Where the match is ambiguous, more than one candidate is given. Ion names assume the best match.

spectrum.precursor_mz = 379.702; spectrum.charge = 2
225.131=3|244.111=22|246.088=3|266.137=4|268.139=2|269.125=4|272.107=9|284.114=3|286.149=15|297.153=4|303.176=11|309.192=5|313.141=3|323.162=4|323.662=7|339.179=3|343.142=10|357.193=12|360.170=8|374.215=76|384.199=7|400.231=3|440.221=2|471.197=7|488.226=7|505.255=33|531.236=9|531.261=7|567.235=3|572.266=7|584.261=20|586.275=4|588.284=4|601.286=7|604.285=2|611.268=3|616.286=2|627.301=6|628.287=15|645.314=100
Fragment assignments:
internal GT(-18.01)M 272.11
y2-NH3 286.15
y2 303.18
y6^2 323.16
internal GT(-18.01)MA 343.14
y3-NH3 357.19
y3 374.22
y4-NH3 488.23
y4 505.26
y5 588.28
y6-H2O 627.30
y6-NH3 628.29
y6 645.31
Candidates, best first:
* LGT(-18.01)MAQR - 90%
Mods: dehydration on T3; Molecular formula: C31H55N11O9S; Theoretical neutral mass: 757.3905 Da; Neutral mass: 757.389 Da; Residues whose order the peaks leave open: Q6-R7

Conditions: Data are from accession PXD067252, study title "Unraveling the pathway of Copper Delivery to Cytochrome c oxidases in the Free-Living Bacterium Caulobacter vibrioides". In terms of species, the sample is from Caulobacter vibrioides NA1000. The sample: strain: NA1000; material: whole cells. Proteins were subjected to digestion with trypsin. Source instrument: timsTOF Pro.